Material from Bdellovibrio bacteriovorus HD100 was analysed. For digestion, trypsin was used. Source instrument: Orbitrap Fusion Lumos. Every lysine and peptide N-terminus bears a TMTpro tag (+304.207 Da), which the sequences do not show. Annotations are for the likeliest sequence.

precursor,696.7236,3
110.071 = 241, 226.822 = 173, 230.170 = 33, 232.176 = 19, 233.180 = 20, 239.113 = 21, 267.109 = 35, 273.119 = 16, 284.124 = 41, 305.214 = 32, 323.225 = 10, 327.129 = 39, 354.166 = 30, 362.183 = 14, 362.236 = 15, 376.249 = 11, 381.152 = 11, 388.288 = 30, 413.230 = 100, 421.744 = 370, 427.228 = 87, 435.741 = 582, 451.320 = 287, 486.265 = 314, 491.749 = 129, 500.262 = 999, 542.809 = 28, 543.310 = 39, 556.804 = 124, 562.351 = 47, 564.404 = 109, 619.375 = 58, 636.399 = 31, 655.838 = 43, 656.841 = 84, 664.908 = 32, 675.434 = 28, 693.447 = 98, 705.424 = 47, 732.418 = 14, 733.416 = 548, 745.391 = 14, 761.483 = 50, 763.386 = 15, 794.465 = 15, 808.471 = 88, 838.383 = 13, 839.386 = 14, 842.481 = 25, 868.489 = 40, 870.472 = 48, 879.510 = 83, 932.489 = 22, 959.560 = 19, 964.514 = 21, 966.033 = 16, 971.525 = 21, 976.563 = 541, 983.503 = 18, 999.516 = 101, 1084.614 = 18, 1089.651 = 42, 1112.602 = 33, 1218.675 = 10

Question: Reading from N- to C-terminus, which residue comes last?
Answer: K = lysine.

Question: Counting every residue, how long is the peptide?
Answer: Its length is 14 residues.

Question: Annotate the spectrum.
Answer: 110.071 [immonium H] | 239.113 [internal HE-CO] | 267.109 [internal HE] | 273.119 [internal TGN] | 284.124 [internal PAD] | 305.214 [cleaved tag] | 362.236 [b1] | 381.152 [internal NHE] | 427.228 [b6-NH3++] | 435.741 [b6++] | 451.320 [y1] | 491.749 [b7-NH3++] | 500.262 [b7++] | 556.804 [b8++] | 562.351 [b3] | 564.404 [y2] | 619.375 [b4] | 675.434 [y3-H2O] | 693.447 [y3] | 705.424 [a5] | 733.416 [b5] | 808.471 [y4] | 842.481 [a6] | 870.472 [b6] | 879.510 [y5] | 971.525 [a7] | 976.563 [y6] | 999.516 [b7] | 1084.614 [a8] | 1089.651 [y7] | 1112.602 [b8]

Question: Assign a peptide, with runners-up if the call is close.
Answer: GVTGNHEIPADELK
How sure: firm, 99%
Competing matches: none found